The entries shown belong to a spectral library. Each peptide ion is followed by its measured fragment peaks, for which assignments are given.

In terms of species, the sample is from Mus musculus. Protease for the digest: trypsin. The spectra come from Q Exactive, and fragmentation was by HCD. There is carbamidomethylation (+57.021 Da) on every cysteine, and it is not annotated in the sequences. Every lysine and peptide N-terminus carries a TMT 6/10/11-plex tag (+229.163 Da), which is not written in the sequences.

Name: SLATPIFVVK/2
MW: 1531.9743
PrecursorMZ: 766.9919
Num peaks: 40
101.071 8
110.071 36
120.081 41 imm. F
136.075 20
155.081 11
173.149 8
176.159 7
183.149 13 int PI-CO
186.152 7
188.159 8
195.112 7
211.144 11 int PI
230.170 100 intact tag
234.123 8
248.180 65
289.206 12 a1
317.201 41 b1
358.211 15 int PIF
376.275 72 y1
402.290 16 a2
430.285 37 b2
457.279 9 int PIFV
473.327 10 a3
475.343 34 y2
501.322 57 b3
558.342 12
574.373 11 a4
574.412 16 y3
584.358 9 b4-H2O
602.370 54 b4
721.479 22 y4
757.988 7 parent-H2O^2
812.509 16 b6
931.616 41 y6
959.574 17 b7
1032.662 9 y7
1058.641 11 b8
1103.701 7 y8
1375.852 8
1378.862 7
Posterior probability: 0.99

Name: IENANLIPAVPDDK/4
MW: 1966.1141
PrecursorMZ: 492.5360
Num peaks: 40
102.055 4 imm. E
110.071 15
120.081 6
124.087 5
136.075 4
141.102 41 int PA-CO
169.097 100 int PA
185.092 13 int PD-CO
200.139 7 int NL-CO
211.144 5 int IP
213.086 12 int PD
228.134 4 int NL
230.170 49 intact tag
240.170 6
248.180 16
268.165 18 int PAV
282.181 5 int IPA
315.258 8 a1
328.113 4 int PDD
343.253 20 b1
352.194 42 y4^2
376.275 61 y1
393.232 5
435.922 5
442.754 9
470.757 6
472.296 23 b2
476.785 5
558.344 5 a3
586.338 39 b3
606.328 57 y3
629.380 7 a4
657.375 27 b4
703.380 53 y4
743.423 7 a5
754.391 5 b5-NH3
771.418 69 b5
856.506 8 a6
884.501 35 b6
997.585 10 b7
Posterior probability: 0.99